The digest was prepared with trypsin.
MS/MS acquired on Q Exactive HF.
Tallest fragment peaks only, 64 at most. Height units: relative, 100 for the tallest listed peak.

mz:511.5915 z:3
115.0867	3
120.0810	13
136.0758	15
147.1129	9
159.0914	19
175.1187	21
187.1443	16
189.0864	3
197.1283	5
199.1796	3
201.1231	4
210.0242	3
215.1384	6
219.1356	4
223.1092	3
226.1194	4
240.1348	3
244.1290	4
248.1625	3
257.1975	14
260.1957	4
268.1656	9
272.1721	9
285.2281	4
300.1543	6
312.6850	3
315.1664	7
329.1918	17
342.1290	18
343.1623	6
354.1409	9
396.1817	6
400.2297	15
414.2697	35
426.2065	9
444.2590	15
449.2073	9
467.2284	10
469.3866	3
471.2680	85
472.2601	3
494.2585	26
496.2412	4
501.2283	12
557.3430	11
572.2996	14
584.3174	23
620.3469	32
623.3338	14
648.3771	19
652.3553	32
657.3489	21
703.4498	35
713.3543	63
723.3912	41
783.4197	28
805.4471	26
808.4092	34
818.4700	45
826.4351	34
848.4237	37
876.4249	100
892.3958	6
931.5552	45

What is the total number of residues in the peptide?
Its length is 14 residues.

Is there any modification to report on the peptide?
None.

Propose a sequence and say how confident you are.
AAGRLDEYWAAPGR
Probability: 0.99

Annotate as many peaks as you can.
175.1187 [y1 +R], 329.1918 [y3 +PG], 400.2297 [y4 +A], 471.2680 [y5 +A], 657.3489 [y6 +W], 584.3174 [b6], 713.3543 [b7 +E], 876.4249 [b8 +Y], 115.0867 [a2], 848.4237 [a8], 226.1194 [internal-APG], 240.1348 [internal-AAP], 136.0758 [immonium Y], 159.0914 [immonium W]